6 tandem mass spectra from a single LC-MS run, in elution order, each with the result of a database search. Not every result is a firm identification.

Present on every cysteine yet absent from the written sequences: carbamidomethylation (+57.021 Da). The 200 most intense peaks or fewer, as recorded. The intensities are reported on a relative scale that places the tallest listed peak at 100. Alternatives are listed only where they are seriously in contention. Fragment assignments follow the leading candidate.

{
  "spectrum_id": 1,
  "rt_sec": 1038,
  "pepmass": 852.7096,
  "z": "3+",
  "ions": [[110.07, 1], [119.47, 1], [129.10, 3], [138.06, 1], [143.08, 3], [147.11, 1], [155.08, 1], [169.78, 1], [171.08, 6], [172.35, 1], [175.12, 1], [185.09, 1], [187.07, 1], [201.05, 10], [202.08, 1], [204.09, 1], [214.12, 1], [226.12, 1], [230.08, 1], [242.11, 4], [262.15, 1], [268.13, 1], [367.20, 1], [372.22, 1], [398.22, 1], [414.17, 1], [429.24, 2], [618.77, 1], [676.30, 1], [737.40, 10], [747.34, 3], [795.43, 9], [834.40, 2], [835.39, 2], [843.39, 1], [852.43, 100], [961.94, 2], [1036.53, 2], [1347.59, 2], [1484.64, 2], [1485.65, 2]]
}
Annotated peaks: 747.34 = y7, 1484.64 = y15, 1485.65 = y15 isotope, 1347.59 = y14, 961.94 = y19++, 230.08 = b2, 175.12 = y1, 676.30 = y6, 414.17 = b4-H2O, 262.15 = y2, 110.07 = H immonium, 202.08 = a2
Assignment: NDTTTTMAHVHGTGN(+0.98)GNVAGNNESR
Confidence: likely, 65%
Alternative assignments: NDTTTTMAHVHGTGNGN(+0.98)VAGNNESR - long shot, 10%

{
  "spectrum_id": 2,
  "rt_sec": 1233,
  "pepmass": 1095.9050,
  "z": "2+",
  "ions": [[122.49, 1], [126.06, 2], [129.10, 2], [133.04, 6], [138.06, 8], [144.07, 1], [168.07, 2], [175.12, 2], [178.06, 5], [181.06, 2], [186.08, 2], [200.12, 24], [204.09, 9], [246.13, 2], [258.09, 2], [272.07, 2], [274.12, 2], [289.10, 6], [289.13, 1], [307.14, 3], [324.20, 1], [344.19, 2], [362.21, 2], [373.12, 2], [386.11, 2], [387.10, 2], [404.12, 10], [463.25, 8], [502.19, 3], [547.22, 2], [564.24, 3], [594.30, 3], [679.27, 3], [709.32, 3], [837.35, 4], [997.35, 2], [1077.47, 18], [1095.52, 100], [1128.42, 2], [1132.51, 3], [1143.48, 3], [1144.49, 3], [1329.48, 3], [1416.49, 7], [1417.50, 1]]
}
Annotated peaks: 404.12 = b3, 289.10 = b2, 133.04 = a1, 837.35 = y7, 1329.48 = y11, 564.24 = y4, 307.14 = y2, 679.27 = y5, 1128.42 = y9, 547.22 = y4-NH3, 272.07 = b2-NH3, 386.11 = b3-H2O, 387.10 = b3-NH3, 129.10 = y1-H2O, 373.12 = DPC internal, 289.13 = y2-H2O
Assignment: CQDPCLSSNMCSADQECK with an M+1 precursor
Confidence: near certain, 99%
Mods: only the fixed ones; Chemical formula: C81H132N26O35S5; Bond coverage: 8 of 17

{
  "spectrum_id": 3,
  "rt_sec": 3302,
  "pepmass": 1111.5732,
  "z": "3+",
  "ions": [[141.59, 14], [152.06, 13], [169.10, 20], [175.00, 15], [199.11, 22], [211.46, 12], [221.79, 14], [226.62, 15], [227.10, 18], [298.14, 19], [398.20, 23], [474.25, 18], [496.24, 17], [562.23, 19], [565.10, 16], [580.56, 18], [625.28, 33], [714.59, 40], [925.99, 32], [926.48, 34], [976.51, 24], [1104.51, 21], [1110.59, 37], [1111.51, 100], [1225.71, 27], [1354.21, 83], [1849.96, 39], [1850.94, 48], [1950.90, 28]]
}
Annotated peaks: 625.28 = b6, 925.99 = y18++, 976.51 = y19++, 398.20 = PTAQ internal, 199.11 = b2, 298.14 = EPA internal, 474.25 = y4, 496.24 = b5
Assignment: TPEPAEPTAQSGVITPCSPALAGLRPVSAPETK with an M+3 precursor
Confidence: toss-up, 50%
Alternative assignments: TPEPAEPTAQ(+0.98)SGVITPCSPALAGLRPVSAPETK with an M+2 precursor - long shot, 5%

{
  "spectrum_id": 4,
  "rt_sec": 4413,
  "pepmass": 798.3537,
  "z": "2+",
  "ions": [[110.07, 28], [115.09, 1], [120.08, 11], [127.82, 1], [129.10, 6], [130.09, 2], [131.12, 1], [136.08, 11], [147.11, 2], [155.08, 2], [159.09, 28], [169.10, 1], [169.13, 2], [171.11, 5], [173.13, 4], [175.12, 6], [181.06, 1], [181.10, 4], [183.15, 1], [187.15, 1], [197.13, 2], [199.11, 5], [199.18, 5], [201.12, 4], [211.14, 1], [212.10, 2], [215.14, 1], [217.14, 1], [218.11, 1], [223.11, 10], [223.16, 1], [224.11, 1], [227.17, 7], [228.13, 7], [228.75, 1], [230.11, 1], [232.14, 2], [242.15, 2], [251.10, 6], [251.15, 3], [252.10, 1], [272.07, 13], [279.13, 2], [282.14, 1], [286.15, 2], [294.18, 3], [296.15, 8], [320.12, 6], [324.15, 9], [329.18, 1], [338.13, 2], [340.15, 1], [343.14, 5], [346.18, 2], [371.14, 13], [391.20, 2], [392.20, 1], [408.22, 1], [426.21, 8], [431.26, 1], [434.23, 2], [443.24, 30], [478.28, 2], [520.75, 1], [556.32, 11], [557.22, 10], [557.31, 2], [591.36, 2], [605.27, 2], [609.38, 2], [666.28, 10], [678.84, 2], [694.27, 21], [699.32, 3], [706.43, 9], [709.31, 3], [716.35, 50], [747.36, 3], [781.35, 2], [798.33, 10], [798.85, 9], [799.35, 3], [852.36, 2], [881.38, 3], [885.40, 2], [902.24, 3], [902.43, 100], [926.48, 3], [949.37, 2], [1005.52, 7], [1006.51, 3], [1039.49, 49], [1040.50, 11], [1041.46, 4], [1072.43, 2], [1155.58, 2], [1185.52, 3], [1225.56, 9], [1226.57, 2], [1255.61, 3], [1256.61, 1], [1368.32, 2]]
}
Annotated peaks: 902.43 = y7, 716.35 = y6, 1039.49 = y8, 443.24 = y4, 159.09 = W immonium, 110.07 = H immonium, 694.27 = b5, 371.14 = b3, 272.07 = b2, 556.32 = y5, 666.28 = a5, 557.22 = b4, 1225.56 = y9, 324.15 = WH internal, 296.15 = WH-CO internal, 426.21 = y4-NH3, 175.12 = y1, 343.14 = a3, 699.32 = y6-NH3, 212.10 = PN internal, 286.15 = VW internal, 885.40 = y7-NH3, 232.14 = y2, 346.18 = y3, 211.14 = LP internal, 183.15 = LP-CO internal
Assignment: CQ(-17.03)VWHWCLPNGR
Confidence: likely, 75%

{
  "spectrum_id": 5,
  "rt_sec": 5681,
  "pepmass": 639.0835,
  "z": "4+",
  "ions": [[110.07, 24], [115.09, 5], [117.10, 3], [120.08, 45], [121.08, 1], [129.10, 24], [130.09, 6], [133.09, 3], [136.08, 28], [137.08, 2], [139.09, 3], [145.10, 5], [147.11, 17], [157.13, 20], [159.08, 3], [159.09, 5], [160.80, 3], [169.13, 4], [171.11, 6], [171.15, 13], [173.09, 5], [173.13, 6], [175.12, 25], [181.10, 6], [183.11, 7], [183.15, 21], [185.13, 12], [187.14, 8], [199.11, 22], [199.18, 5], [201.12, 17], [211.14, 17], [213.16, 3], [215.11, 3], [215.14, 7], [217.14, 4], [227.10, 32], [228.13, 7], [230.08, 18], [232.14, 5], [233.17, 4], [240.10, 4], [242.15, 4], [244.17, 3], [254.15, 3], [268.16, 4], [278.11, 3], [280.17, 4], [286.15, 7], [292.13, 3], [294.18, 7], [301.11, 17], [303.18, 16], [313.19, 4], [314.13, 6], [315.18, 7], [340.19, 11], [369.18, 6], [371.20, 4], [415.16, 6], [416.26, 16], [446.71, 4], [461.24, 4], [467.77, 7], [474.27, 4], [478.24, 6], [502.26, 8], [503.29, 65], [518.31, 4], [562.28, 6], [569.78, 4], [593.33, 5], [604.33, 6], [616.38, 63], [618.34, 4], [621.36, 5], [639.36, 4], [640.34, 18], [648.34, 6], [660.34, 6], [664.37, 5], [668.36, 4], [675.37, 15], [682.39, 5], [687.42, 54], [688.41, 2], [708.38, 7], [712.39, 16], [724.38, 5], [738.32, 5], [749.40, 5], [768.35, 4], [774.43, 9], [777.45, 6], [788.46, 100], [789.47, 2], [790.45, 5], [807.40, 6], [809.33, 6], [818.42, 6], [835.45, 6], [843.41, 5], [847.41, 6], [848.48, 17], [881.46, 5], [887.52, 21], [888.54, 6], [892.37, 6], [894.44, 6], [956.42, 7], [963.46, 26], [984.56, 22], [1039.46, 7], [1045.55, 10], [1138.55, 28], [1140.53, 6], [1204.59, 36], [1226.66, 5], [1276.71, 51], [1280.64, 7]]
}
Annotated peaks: 788.46 = y8, 503.29 = y5, 616.38 = y6, 687.42 = y7, 120.08 = F immonium, 227.10 = PE internal, 1138.55 = b11, 175.12 = y1, 110.07 = H immonium, 199.11 = PE-CO internal, 157.13 = AL-CO internal, 230.08 = b2, 201.12 = VT internal, 301.11 = b3, 416.26 = y4, 303.18 = y3, 185.13 = AL internal, 340.19 = PEL internal, 1039.46 = b10, 286.15 = y3-NH3, 183.11 = VT-H2O internal, 314.13 = SPE internal, 415.16 = b4, 173.13 = VT-CO internal, 145.10 = AT-CO internal, 232.14 = y2, 173.09 = AT internal, 569.78 = b11++, 768.35 = b15-NH3++, 242.15 = LAG internal, 215.11 = y2-NH3, 213.16 = LV internal, 789.47 = y8 isotope, 121.08 = F immonium isotope
Assignment: NDANPATHAFVTSPELVTALSLAGR with an M+1 precursor
Confidence: near certain, 99%
Mods: none; Chemical formula: C111H178N32O37; Bond coverage: 13 of 24

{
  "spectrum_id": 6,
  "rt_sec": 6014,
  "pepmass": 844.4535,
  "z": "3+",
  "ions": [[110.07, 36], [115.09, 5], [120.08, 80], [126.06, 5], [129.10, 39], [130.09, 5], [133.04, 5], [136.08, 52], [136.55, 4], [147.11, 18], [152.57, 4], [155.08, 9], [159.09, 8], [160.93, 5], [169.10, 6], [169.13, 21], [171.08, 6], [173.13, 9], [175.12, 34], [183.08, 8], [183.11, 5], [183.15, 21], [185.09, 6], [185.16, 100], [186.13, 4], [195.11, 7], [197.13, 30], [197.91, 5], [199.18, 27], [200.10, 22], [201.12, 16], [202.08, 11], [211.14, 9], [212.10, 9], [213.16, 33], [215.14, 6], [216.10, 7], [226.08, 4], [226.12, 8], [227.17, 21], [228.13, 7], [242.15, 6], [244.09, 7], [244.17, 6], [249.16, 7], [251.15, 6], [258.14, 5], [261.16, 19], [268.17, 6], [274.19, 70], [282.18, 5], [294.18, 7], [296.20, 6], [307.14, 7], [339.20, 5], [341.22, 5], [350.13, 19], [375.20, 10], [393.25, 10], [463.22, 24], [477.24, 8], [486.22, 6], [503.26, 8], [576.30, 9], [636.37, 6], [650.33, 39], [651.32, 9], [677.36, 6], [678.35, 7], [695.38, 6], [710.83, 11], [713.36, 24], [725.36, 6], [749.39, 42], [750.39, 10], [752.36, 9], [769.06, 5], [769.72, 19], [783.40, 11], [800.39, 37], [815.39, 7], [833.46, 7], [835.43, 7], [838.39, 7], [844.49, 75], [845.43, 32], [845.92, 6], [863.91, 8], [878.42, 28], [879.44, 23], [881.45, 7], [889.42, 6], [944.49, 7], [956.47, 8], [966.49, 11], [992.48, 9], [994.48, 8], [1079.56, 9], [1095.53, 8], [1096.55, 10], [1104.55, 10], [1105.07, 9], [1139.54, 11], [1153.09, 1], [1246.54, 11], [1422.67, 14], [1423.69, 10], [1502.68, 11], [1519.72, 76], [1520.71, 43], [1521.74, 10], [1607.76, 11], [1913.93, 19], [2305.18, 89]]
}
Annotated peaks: no assignments
Assignment: unknown

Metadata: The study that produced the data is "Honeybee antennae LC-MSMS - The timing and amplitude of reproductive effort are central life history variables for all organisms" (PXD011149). Sample from Apis mellifera. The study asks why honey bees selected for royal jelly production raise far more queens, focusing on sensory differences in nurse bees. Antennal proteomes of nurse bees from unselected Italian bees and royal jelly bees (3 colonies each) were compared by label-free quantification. The digest was prepared with trypsin. The mass spectrometer was Q Exactive.